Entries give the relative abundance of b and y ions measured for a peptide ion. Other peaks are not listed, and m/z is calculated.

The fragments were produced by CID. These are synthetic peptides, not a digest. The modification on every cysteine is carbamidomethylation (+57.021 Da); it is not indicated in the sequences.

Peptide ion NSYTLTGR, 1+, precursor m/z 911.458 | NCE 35
1. 333.188|0.24 <y3>
2. 365.146|0.49 <b3>
3. 446.272|0.33 <y4>
4. 466.193|0.93 <b4>
5. 547.320|0.64 <y5>
6. 579.277|0.22 <b5>
7. 680.325|0.39 <b6>
8. 710.383|1.00 <y6>
9. 737.346|0.26 <b7>
10. 797.415|0.81 <y7>

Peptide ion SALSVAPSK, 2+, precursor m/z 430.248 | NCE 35
1. 147.113|0.06 <y1>
2. 159.076|0.20 <b2>
3. 201.621|0.04 <y4^2>
4. 234.145|0.02 <y2>
5. 272.160|0.33 <b3>
6. 331.198|0.40 <y3>
7. 351.213|0.77 <y7^2>
8. 359.193|0.25 <b4>
9. 386.732|0.05 <y8^2>
10. 402.235|1.00 <y4>
11. 458.261|0.27 <b5>
12. 501.303|0.45 <y5>
13. 529.298|0.25 <b6>
14. 588.335|0.99 <y6>
15. 626.351|0.03 <b7>
16. 701.419|0.65 <y7>
17. 713.383|0.13 <b8>
18. 772.456|0.01 <y8>

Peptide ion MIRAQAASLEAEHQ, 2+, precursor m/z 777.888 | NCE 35
1. 284.135|0.14 <y2>
2. 401.233|0.05 <b3>
3. 413.178|0.03 <y3>
4. 472.270|0.04 <b4>
5. 484.215|0.11 <y4>
6. 536.284|0.04 <b10^2>
7. 571.803|0.04 <b11^2>
8. 600.329|0.06 <b5>
9. 613.258|0.07 <y5>
10. 636.324|0.04 <b12^2>
11. 655.826|0.04 <y12^2>
12. 671.366|0.08 <b6>
13. 704.854|1.00 <b13^2>
14. 712.368|0.02 <y13^2>
15. 726.342|0.05 <y6>
16. 742.403|0.15 <b7>
17. 813.374|0.10 <y7>
18. 829.435|0.09 <b8>
19. 884.411|0.06 <y8>
20. 942.519|0.17 <b9>
21. 955.448|0.05 <y9>
22. 1071.562|0.38 <b10>
23. 1083.506|0.01 <y10>
24. 1142.599|0.24 <b11>
25. 1154.544|0.05 <y11>
26. 1271.641|0.91 <b12>
27. 1408.700|0.07 <b13>

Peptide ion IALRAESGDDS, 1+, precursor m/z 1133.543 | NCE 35
1. 454.314|0.03 <b4>
2. 525.351|0.01 <b5>
3. 654.393|0.09 <b6>
4. 741.425|0.01 <b7>
5. 798.447|0.02 <b8>
6. 913.474|0.67 <b9>
7. 949.422|0.02 <y9>
8. 1028.501|1.00 <b10>

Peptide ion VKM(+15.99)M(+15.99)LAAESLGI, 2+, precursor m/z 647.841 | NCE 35
1. 189.123|0.02 <y2>
2. 228.171|0.03 <b2>
3. 302.207|0.10 <y3>
4. 353.685|0.02 <b6^2>
5. 375.206|0.03 <b3>
6. 389.239|0.19 <y4>
7. 453.725|0.04 <b8^2>
8. 497.241|0.21 <b9^2>
9. 518.282|0.33 <y5>
10. 522.241|0.18 <b4>
11. 553.783|0.50 <b10^2>
12. 582.294|1.00 <b11^2>
13. 589.319|0.35 <y6>
14. 598.307|0.07 <y11^2>
15. 635.326|0.24 <b5>
16. 660.356|0.11 <y7>
17. 706.363|0.40 <b6>
18. 773.440|0.06 <y8>
19. 777.400|0.45 <b7>
20. 906.442|0.45 <b8>
21. 920.476|0.04 <y9>
22. 993.474|0.18 <b9>
23. 1067.511|0.08 <y10>
24. 1106.558|0.18 <b10>
25. 1163.580|0.04 <b11>

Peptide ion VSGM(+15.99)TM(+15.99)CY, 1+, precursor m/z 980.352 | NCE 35
1. 342.112|0.15 <y2>
2. 391.165|0.10 <b4>
3. 489.147|0.37 <y3>
4. 492.212|0.07 <b5>
5. 590.195|0.60 <y4>
6. 639.248|0.36 <b6>
7. 737.230|0.20 <y5>
8. 794.252|1.00 <y6>
9. 799.278|0.56 <b7>
10. 881.284|0.33 <y7>

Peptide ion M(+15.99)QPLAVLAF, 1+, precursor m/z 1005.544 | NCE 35
1. 486.238|0.04 <b4>
2. 557.275|0.10 <b5>
3. 656.344|0.37 <b6>
4. 730.450|0.25 <y7>
5. 769.428|0.54 <b7>
6. 840.465|1.00 <b8>

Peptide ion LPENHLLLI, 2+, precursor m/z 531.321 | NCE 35
1. 245.186|0.34 <y2>
2. 340.187|0.04 <b3>
3. 352.690|0.04 <b6^2>
4. 358.270|0.03 <y3>
5. 409.232|0.47 <b7^2>
6. 426.253|0.04 <y7^2>
7. 454.230|0.06 <b4>
8. 465.774|1.00 <b8^2>
9. 471.354|0.03 <y4>
10. 474.779|0.29 <y8^2>
11. 591.289|0.07 <b5>
12. 608.413|0.03 <y5>
13. 704.373|0.20 <b6>
14. 817.457|0.83 <b7>
15. 851.499|0.03 <y7>
16. 930.541|0.20 <b8>
17. 948.551|0.04 <y8>

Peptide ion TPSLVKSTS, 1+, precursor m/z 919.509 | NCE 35
1. 286.140|0.02 <b3>
2. 399.224|0.19 <b4>
3. 422.225|0.55 <y4>
4. 498.292|1.00 <b5>
5. 521.293|0.21 <y5>
6. 626.387|0.70 <b6>
7. 634.377|0.17 <y6>
8. 713.419|0.52 <b7>
9. 721.409|0.30 <y7>
10. 814.467|0.96 <b8>
11. 818.462|0.06 <y8>